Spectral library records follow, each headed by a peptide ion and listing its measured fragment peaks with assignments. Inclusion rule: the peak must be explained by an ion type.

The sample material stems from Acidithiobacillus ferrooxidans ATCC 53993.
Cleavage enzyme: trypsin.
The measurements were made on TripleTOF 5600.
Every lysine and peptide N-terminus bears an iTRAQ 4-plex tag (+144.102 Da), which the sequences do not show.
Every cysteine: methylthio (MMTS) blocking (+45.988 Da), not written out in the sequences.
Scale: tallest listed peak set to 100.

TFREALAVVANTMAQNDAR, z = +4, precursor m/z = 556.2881
104.05, 6 immonium M | 175.12, 9 y1
229.13, 6 y2-NH3 | 246.16, 32 b1
375.21, 9 b5++ | 458.20, 6 y4-NH3
475.22, 9 y4 | 532.30, 4 b3-NH3
586.26, 12 y5-NH3 | 603.29, 19 y5
650.36, 4 b11-NH3++ | 661.34, 12 b4-NH3
674.32, 39 y6 | 678.37, 6 b4
732.37, 14 b5-NH3 | 749.40, 7 b5
805.36, 10 y7 | 834.50, 11 a6
844.48, 3 b6-H2O | 845.45, 9 b6-NH3
862.49, 19 b6 | 931.50, 5 b16++
933.52, 100 b7 | 1004.60, 29 a8
1032.58, 65 b8 | 1103.66, 9 a9
1131.66, 5 b9
Probability correct: 99%

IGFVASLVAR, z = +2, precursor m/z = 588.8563
175.12, 19 y1 | 229.13, 6 y2-NH3
230.20, 12 a1 | 258.20, 16 b1
315.22, 6 b2 | 318.18, 10 internal-FVA
371.22, 12 internal-VASL | 375.20, 9 internal-GFVA
434.29, 26 a3 | 462.28, 26 b3
545.34, 13 y5 | 561.35, 19 b4
616.37, 28 y6 | 632.38, 10 b5
701.40, 13 b6-H2O | 715.44, 26 y7
719.42, 20 b6 | 919.52, 100 y9
931.56, 4 b8
Probability correct: 99%

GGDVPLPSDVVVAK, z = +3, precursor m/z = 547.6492
187.11, 1 internal-DV-CO | 199.14, 2 internal-VV
202.13, 3 b1 | 215.10, 1 internal-DV
259.16, 4 b2 | 282.11, 10 internal-PSD-H2O
291.22, 25 y1 | 300.12, 22 internal-PSD
362.25, 38 y2 | 374.18, 100 b3
399.18, 7 internal-PSDV | 445.25, 5 a4
455.24, 2 b4-H2O | 461.32, 25 y3
471.27, 1 y8-NH3++ | 473.25, 68 b4
560.38, 17 y4 | 570.29, 19 b5
655.38, 8 a6 | 659.45, 3 y5
683.38, 20 b6 | 774.48, 4 y6
861.52, 6 y7 | 958.56, 5 y8
982.48, 8 b9 | 1081.57, 2 b10
Probability correct: 99%

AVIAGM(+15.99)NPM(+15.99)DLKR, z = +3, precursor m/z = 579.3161
145.11, 40 intact tag | 188.15, 27 a1
280.70, 17 y3++ | 315.22, 100 b2
430.29, 18 y2-NH3 | 460.26, 17 y6++
499.33, 32 b4 | 543.38, 15 y3-NH3
556.36, 38 b5 | 560.40, 41 y3
675.43, 47 y4 | 703.39, 24 b6
753.44, 17 b7-CH4SO | 817.43, 31 b7
855.52, 57 y6-CH4SO
Probability correct: 99%

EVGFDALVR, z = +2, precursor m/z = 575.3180
120.08, 7 immonium F | 175.12, 34 y1
177.10, 3 internal-GF-CO | 205.10, 4 internal-GF
246.16, 47 a1 | 257.16, 17 y2-NH3
274.15, 67 b1 | 320.13, 23 internal-GFD
334.14, 7 internal-FDA | 345.22, 7 a2
370.24, 9 y3-NH3 | 373.22, 18 b2
387.27, 7 y3 | 430.24, 21 b3
441.28, 4 y4-NH3 | 447.22, 4 internal-FDAL
458.31, 100 y4 | 549.32, 13 a4
556.32, 9 y5-NH3 | 573.33, 16 y5
577.30, 15 b4 | 674.33, 7 b5-H2O
692.33, 80 b5 | 720.40, 13 y6
735.37, 5 a6 | 745.36, 4 b6-H2O
763.37, 45 b6 | 777.42, 69 y7
858.47, 8 y8-H2O | 876.49, 99 y8
Probability correct: 99%